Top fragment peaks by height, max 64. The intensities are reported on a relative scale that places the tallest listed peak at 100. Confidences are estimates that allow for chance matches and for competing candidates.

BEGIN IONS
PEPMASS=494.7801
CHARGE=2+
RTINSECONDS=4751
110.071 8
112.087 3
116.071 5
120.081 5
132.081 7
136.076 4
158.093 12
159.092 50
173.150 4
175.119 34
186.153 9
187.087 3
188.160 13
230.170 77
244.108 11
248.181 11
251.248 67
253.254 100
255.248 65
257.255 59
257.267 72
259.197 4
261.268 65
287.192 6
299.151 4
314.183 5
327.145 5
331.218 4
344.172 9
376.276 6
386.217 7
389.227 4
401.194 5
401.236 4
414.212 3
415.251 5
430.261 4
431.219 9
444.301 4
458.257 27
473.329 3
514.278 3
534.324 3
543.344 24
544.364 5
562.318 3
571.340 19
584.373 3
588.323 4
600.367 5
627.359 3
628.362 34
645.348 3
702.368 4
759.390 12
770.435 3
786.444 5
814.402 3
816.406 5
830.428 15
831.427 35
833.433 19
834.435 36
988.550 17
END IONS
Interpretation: (tmt)-GGGGLGWR (0.99)
Modified residues: a TMT 6/10/11-plex tag on the N-terminus; Elemental formula: C41[13C]4H70N13[15N]O11; Calculated mass: 987.5453 Da; Precursor mass error: +0.3 ppm; Explained intensity: 33%; Taxon: Mytilus galloprovincialis; Observed mass: 987.546 Da
Explained peaks:
m/z 175.12: y1
m/z 588.32: y5
m/z 645.35: y6
m/z 702.37: y7
m/z 287.19: b1
m/z 401.24: b3
m/z 458.26: b4
m/z 571.34: b5
m/z 628.36: b6
m/z 158.09: y1-NH3
m/z 344.17: y2-NH3
m/z 401.19: y3-NH3
m/z 514.28: y4-NH3
m/z 259.20: a1
m/z 430.26: a4
m/z 543.34: a5
m/z 600.37: a6
m/z 988.55: prec
m/z 414.21: int(GLGW)
m/z 112.09: Imm-R-NH3
m/z 159.09: Imm-W
m/z 230.17: tag ion

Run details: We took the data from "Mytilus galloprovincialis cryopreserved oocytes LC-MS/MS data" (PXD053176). The specimen is from Mytilus galloprovincialis. The sample: material: oocytes; multiplexed conditions: seawater control, DMSO 1.5 M, ethylene glycol 1.5 M, each cryoprotectant with flash freezing or monitored slow freezing; fraction: 6. The proteins had been digested by trypsin. What were the spectra measured on? LTQ Orbitrap Elite.